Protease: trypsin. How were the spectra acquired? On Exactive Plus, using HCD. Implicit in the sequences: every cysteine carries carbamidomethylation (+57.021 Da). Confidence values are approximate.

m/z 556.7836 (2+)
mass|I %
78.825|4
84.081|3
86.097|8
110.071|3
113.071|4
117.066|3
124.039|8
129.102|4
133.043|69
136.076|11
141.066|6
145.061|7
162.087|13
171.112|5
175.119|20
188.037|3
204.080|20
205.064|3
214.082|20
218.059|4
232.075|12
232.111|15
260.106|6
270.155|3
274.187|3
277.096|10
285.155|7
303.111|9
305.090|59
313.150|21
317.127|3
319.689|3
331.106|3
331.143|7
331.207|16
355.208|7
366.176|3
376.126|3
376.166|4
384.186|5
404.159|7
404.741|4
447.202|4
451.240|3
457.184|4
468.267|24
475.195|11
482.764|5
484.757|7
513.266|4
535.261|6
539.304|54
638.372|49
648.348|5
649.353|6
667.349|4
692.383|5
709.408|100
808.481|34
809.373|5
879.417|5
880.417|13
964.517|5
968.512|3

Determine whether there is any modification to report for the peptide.
No, none to report.

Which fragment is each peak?
ion	m/z
y7	709.41
C(cam) immonium	133.04
b3	305.09
y5	539.30
y6	638.37
y8	808.48
y4	468.27
y1	175.12
y3	331.21
int(CV-CO)	232.11
b5	475.20
a3	277.10
y9++	484.76
y7++	355.21
b2	145.06
b4	404.16
int(CVA)	331.14
int(CV)	260.11
int(VA)	171.11
y7-NH3	692.38
y8++	404.74
y10++	513.27
b5-H2O	457.18
a4	376.17
int(GC)	218.06
a5	447.20
y6++	319.69
a2	117.07
H immonium	110.07
y2	274.19
y4-NH3	451.24
y5++	270.16
int(GCV)	317.13
y9	968.51

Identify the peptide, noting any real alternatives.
{"SGCVAVAHGVR": "99%"}